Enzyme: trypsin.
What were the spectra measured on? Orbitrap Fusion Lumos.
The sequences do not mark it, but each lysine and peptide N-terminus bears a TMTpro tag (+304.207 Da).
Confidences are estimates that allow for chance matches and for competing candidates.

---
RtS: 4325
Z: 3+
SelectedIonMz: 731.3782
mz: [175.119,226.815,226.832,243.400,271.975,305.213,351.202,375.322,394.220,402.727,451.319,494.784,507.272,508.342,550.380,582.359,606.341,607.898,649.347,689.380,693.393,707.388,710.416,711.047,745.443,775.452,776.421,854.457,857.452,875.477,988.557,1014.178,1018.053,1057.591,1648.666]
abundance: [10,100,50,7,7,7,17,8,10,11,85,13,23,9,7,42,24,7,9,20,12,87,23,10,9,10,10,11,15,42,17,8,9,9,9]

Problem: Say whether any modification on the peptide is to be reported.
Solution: Yes, this peptide has oxidation on M11.

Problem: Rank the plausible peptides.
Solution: SDVTPALSEMM[Oxidation]QMK [probable]

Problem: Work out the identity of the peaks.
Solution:
305.213 whole tag
451.319 y1
507.272 b2
582.359 y2
606.341 b3
689.380 b4-H2O
693.393 y3-NH3
707.388 b4
710.416 y3
857.452 y4
875.477 b6
988.557 b7
1057.591 b8-H2O

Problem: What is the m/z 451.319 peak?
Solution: m/z 451.319 corresponds to y1, i.e. the last residue (K), charge 1+.

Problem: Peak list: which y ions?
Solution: y1, y2, y3 and y4.

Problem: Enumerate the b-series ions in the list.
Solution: b2, b3, b4, b6 and b7.

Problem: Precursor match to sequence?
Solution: By calculation the m/z is 731.3801, which means an error of -2.6 ppm.